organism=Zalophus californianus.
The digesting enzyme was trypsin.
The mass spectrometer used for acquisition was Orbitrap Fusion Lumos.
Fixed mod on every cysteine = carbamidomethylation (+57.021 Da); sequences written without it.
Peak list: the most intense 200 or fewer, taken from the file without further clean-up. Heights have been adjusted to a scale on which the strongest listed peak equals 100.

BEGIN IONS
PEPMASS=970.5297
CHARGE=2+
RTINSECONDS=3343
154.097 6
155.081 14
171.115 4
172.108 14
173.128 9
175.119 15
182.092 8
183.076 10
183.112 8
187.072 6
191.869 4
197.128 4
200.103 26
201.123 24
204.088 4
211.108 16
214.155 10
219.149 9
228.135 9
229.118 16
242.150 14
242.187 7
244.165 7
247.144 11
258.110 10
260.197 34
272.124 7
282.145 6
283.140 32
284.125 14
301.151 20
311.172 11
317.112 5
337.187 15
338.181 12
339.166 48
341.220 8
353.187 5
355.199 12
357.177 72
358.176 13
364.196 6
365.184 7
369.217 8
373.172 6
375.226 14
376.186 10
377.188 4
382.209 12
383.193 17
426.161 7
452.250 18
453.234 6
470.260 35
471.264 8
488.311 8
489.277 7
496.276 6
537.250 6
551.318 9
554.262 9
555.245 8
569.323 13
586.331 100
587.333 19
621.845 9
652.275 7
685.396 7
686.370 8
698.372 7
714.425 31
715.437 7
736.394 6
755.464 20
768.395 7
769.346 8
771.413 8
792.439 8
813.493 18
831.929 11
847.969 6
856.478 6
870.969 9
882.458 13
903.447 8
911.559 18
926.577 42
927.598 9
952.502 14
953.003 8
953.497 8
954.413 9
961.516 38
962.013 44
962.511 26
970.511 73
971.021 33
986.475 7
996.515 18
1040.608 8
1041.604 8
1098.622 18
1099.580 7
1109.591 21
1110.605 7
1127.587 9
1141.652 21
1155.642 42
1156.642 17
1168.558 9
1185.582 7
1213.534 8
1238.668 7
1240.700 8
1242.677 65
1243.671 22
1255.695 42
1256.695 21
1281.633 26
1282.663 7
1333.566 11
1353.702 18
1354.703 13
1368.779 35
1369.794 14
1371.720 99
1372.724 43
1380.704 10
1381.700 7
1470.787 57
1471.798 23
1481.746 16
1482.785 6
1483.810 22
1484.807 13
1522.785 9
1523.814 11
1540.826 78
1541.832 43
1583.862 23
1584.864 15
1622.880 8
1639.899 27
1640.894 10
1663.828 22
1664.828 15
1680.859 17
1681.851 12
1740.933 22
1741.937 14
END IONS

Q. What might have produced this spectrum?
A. QATVGDINTERPGLLDLK (prob. 99%)

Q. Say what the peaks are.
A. 172.108 [a2+]; 182.092 [b2-H2O+]; 183.076 [b2-NH3+]; 200.103 [b2+]; 242.187 [y2-H2O+]; 260.197 [y2+]; 272.124 [VGD internal]; 283.140 [b3-H2O+]; 284.125 [b3-NH3+]; 301.151 [b3+]; 373.172 [TVGD internal]; 375.226 [y3+]; 382.209 [b4-H2O+]; 383.193 [b4-NH3+]; 488.311 [y4+]; 496.276 [PGLLD internal]; 554.262 [b6-H2O+]; 555.245 [b6-NH3+]; 755.464 [y7+]; 831.929 [b16-H2O++]; 870.969 [y16++]; 911.559 [y8+]; 961.516 [parent-H2O++]; 962.013 [parent-H2O++ isotope]; 962.511 [parent-H2O++ 2nd isotope]; 1040.608 [y9+]; 1041.604 [y9+ isotope]; 1141.652 [y10+]; 1168.558 [b11-NH3+]; 1185.582 [b11+]; 1238.668 [y11-NH3+]; 1255.695 [y11+]; 1256.695 [y11+ isotope]; 1368.779 [y12+]; 1369.794 [y12+ isotope]; 1483.810 [y13+]; 1484.807 [y13+ isotope]; 1523.814 [y14-NH3+]; 1540.826 [y14+]; 1541.832 [y14+ isotope]; 1622.880 [y15-NH3+]; 1639.899 [y15+]; 1640.894 [y15+ isotope]; 1663.828 [b16-NH3+]; 1664.828 [b16-NH3+ isotope]; 1680.859 [b16+]; 1681.851 [b16+ isotope]; 1740.933 [y16+]; 1741.937 [y16+ isotope]

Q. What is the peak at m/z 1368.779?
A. For m/z 1368.779, the assignment is y12+: the last 12 residues (INTERPGLLDLK), charge 1+.

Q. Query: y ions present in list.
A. y2, y3, y4, y7, y8, y9, y10, y11, y12, y13, y14, y15 and y16.